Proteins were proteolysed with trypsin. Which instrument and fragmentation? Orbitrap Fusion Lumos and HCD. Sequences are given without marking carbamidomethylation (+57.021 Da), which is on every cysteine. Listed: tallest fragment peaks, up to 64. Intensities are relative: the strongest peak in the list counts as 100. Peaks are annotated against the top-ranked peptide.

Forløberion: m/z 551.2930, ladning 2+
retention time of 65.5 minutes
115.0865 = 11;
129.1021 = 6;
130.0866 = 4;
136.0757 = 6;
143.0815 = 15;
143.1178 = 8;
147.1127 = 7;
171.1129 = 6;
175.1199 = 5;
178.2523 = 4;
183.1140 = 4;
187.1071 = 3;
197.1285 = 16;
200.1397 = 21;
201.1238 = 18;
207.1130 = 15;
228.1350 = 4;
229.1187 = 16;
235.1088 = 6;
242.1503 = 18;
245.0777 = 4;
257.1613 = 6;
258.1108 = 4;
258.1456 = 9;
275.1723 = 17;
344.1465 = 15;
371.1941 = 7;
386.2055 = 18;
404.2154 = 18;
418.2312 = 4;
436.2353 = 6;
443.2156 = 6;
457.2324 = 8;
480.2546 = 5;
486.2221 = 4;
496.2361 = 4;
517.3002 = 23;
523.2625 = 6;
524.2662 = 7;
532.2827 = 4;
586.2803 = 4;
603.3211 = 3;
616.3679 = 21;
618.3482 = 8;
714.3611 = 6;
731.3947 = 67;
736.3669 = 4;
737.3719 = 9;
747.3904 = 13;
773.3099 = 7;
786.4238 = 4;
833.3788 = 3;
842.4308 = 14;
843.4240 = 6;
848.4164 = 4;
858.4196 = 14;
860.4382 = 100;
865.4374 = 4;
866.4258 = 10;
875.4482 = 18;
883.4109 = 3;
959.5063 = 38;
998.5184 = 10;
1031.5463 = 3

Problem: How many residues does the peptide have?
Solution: 10 residues long.

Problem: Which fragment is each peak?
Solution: 115.09: a2+; 129.10: y1-H2O+; 130.09: y1-NH3+; 143.08: b2+; 143.12: internal AV-CO; 147.11: y1+; 171.11: internal AV; 201.12: internal VE-CO; 229.12: internal VE; 242.15: b3+; 245.08: internal ED; 257.16: y2-H2O+; 258.11: internal EQ; 258.15: y2-NH3+; 275.17: y2+; 344.15: internal VED; 371.19: b4+; 386.21: y3-H2O+; 404.22: y3+; 443.22: internal VEDV; 457.23: internal EDVI; 480.25: y8++; 486.22: b5+; 517.30: y4+; 616.37: y5+; 731.39: y6+; 842.43: y7-H2O+; 860.44: y7+; 959.51: y8+

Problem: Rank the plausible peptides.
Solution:
1) AAVEDVIEQK	confident, 99%

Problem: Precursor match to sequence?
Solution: Against the calculated m/z of 551.2930, the error is +0.1 ppm.